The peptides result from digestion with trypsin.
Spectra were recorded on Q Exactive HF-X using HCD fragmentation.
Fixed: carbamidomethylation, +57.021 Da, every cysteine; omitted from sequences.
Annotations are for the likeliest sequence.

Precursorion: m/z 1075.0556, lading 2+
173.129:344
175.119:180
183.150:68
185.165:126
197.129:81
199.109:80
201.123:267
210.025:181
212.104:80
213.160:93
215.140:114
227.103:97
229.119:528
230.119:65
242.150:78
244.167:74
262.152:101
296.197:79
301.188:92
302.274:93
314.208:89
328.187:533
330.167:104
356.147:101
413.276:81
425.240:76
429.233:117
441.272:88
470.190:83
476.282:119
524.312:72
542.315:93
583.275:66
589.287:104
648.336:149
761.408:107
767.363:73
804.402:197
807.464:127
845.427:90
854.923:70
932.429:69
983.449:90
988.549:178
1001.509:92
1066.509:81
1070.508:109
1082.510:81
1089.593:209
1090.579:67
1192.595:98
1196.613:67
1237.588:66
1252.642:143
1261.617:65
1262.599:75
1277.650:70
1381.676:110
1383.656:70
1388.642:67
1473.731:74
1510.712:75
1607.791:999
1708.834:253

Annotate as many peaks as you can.
y1+: 175.119
y2+: 262.152
y4+: 476.282
y6+: 648.336
y7+: 761.408
y10+: 988.549
y11+: 1089.593
y12+: 1252.642
y13+: 1381.676
y14+: 1510.712
y15+: 1607.791
y15++: 804.402
y16+: 1708.834
y16++: 854.923
b2+: 229.119
b3+: 328.187
b4+: 441.272
b5+: 542.315
b5-H2O+: 524.312
a2+: 201.123
a4+: 413.276
internal VI-CO: 185.165
internal IT-H2O: 197.129
internal TP: 199.109
internal VI: 213.160
internal IT: 215.140
internal PE: 227.103
internal VIT-H2O: 296.197
internal VIT: 314.208
internal DLT: 330.167
internal PEE: 356.147

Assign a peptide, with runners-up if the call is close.
VEVITPEEYTGGIIGDLTSR (confidence 0.99)